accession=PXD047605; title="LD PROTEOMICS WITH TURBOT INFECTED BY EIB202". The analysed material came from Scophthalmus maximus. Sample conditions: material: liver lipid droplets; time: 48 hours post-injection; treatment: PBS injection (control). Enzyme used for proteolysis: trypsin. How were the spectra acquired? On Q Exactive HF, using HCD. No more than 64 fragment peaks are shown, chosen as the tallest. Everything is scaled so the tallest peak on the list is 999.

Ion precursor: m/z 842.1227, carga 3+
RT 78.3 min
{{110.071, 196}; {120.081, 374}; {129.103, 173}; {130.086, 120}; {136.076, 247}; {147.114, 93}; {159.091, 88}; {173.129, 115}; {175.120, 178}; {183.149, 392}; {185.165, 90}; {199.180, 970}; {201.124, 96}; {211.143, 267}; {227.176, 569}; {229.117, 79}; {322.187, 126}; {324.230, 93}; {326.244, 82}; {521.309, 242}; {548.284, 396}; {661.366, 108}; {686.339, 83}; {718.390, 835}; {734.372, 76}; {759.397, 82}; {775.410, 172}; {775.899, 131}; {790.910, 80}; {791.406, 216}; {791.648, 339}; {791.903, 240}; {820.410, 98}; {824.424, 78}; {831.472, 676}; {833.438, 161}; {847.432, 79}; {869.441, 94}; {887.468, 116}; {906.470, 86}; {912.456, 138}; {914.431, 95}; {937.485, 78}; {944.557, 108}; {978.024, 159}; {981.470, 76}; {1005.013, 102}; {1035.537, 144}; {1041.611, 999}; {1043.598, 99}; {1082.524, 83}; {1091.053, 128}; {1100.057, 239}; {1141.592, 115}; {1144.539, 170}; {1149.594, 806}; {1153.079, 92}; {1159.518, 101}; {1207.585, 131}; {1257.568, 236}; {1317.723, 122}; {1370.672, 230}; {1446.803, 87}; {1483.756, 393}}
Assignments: 175.120 (y1 +R); 322.187 (y2 +F); 548.284 (y4 +PE); 661.366 (y5 +L); 718.390 (y6 +G); 831.472 (y7 +L); 944.557 (y8 +I); 1041.611 (y9 +P); 521.309 (y9^2); 1446.803 (y12 +EYL); 978.024 (y17^2); 1035.537 (y18^2 +D); 1100.057 (y19^2 +E); 1149.594 (y20^2 +V); 227.176 (b2 +LI); 326.244 (b3 +V); 1207.585 (b11); 1370.672 (b12 +Y); 1483.756 (b13 +L); 790.910 (b14^2 +P); 1091.053 (y19-H2O^2); 199.180 (a2); 173.129 (SL-CO internal); 183.149 (LP-CO internal); 201.124 (SL internal); 211.143 (LP internal); 229.117 (VE internal); 324.230 (LPI internal); 110.071 (H immonium); 120.081 (F immonium); 136.076 (Y immonium)
Best candidate: LIVEDGSLNHEYLPILGLPEFR [99%]
Modifications: none; Calculated mass: 2523.3373 Da; Explained intensity: 70%; Bond coverage: 15 of 21; Precursor neutral mass: 2523.346 Da; Order not shown by the fragments: G6-H10, P19-E20